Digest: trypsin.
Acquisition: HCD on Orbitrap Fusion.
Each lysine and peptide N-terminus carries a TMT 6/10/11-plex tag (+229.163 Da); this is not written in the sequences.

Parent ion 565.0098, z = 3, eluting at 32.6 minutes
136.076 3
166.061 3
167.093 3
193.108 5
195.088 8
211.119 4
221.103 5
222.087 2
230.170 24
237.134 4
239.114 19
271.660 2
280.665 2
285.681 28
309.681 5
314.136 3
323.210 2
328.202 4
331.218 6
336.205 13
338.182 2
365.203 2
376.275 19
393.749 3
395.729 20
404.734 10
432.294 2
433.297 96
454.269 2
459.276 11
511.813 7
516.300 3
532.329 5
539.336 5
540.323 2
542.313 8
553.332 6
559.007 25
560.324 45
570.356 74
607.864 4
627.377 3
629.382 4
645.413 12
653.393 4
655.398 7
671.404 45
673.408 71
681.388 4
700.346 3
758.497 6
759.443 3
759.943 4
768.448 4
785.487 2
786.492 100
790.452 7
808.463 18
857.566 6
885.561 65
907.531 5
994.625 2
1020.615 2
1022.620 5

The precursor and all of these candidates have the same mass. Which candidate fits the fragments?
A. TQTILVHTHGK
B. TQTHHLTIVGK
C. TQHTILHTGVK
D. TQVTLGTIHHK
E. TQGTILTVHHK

(A)
Count the b and y ions that match: 19 for A, 5 for B, 3 for C, 3 for D and 4 for E.

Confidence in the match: 99%
Fragment assignments: int. HG-CO 167.093, int. HG 195.088, int. HT-CO 211.119, int. HT-H2O 221.103, intact tag 230.170, int. VH 237.134, int. HT 239.114, y3(2+) 285.681, b1 331.218, y4(2+) 336.205, int. VHT 338.182, y1 376.275, y5-H2O(2+) 395.729, y5(2+) 404.734, y2 433.297, y6(2+) 454.269, b2 459.276, b7(2+) 511.813, a3 532.329, b3-H2O 542.313, y3-NH3 553.332, prec-H2O(3+) 559.007, b3 560.324, y3 570.356, a4 645.413, y4-H2O 653.393, b4-H2O 655.398, y4 671.404, b4 673.408, a5 758.497, b5 786.492, y5-H2O 790.452, y5 808.463, a6 857.566, b6 885.561, y6 907.531, a7 994.625, y7 1020.615, b7 1022.620